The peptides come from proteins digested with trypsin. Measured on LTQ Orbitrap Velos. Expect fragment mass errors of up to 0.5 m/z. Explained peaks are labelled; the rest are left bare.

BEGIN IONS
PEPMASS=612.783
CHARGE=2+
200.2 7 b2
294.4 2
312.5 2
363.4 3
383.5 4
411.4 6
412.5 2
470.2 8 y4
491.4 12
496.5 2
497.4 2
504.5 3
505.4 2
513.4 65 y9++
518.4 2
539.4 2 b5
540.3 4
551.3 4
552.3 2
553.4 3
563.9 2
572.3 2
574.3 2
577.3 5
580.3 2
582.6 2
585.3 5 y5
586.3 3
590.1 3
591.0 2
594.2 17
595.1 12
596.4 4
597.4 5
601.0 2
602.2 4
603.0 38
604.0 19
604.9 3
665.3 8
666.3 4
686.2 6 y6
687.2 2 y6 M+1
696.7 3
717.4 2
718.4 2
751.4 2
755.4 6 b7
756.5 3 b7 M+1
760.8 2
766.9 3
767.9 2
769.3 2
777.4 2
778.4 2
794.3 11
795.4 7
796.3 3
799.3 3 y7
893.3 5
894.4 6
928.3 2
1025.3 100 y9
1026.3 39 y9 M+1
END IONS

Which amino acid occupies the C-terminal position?
Lysine, K.

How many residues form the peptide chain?
11 amino acid residues.

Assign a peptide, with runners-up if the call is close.
AKPEITDSC(+45.99)SK (confidence 99%)

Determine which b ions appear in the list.
b2, b5 and b7.

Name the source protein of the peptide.
Caprin-1 dimerization domain-containing protein (BEMITA_LOCUS8151, A0A9P0AAY3), residues 12 to 22.